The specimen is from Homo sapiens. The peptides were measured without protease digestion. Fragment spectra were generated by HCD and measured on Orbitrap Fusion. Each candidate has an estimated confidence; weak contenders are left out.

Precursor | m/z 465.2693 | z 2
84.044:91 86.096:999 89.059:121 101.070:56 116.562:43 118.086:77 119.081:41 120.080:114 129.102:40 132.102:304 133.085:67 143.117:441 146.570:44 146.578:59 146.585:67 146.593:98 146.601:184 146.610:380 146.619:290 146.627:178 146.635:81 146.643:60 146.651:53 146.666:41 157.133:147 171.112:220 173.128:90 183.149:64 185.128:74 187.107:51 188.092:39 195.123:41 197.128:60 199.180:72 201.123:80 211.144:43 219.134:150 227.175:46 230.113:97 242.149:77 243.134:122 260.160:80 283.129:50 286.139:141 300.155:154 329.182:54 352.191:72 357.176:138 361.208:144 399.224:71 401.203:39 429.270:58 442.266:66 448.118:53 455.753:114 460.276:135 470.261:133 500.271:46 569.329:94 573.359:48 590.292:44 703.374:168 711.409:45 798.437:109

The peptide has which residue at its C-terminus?
Leucine or isoleucine [L/I].

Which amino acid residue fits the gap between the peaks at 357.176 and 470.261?
The gap equals 113.085 and corresponds to leucine or isoleucine (L/I), which has a residue mass of 113.084.

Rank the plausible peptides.
GLDAIVTQL
Reliability: firm

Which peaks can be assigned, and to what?
86.10 L/I immonium, 143.12 a2, 132.10 y1, 171.11 b2, 300.16 int. LDA, 157.13 int. AI-28, 361.21 y3, 286.14 b3, 357.18 b4, 460.28 y4, 470.26 b5, 243.13 y2-17, 798.44 b8, 230.11 int. TQ, 569.33 b6, 84.04 Q-17 immonium, 173.13 int. VT-28, 260.16 y2, 201.12 int. VT, 242.15 y2-18, 185.13 int. AI, 399.22 int. DAIV, 442.27 y4-18, 101.07 Q immonium, 329.18 a4, 573.36 y5

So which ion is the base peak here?
At m/z 86.096 the ion is L/I immonium, which denotes the immonium ion of leucine or isoleucine.